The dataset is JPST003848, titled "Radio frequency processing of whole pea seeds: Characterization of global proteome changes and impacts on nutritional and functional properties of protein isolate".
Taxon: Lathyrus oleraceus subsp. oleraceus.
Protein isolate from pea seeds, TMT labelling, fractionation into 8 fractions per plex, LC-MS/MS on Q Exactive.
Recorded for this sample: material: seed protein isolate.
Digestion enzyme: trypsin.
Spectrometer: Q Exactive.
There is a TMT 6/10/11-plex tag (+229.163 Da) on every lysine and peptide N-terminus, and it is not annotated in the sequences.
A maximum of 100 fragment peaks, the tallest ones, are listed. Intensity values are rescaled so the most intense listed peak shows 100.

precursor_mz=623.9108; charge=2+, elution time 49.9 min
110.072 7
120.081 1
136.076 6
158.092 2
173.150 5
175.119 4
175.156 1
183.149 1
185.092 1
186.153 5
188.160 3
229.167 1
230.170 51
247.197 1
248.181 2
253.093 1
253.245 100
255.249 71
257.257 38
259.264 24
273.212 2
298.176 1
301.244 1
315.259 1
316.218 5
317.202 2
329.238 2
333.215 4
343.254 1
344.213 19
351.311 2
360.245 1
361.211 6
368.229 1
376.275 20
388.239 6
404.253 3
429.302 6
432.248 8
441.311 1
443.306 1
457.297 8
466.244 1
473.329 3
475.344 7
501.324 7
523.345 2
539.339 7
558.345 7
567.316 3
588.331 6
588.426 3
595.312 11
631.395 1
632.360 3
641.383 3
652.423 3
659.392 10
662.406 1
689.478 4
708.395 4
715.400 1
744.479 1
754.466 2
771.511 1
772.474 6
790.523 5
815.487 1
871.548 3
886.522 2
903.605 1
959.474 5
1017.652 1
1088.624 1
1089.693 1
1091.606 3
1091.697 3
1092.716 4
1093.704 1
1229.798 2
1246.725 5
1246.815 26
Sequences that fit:
1) NITTLVK, 0.99
Modifications: only the fixed ones
Molecular formula: C51[13C]8H105N11[15N]2O15
Monoisotopic mass: 1245.8062 Da
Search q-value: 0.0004
Organism: Pisum sativum
Measured neutral mass: 1245.807 Da
Marked peaks:
mz,ion
376.275,y1
475.344,y2
588.426,y3
689.478,y4
790.523,y5
903.605,y6
344.213,b1
457.297,b2
558.345,b3
659.392,b4
772.474,b5
871.548,b6
443.306,y6-H2O^2
641.383,b4-H2O
754.466,b5-H2O
316.218,a1
429.302,a2
631.395,a4
744.479,a5
1246.815,prec
230.170,cleaved tag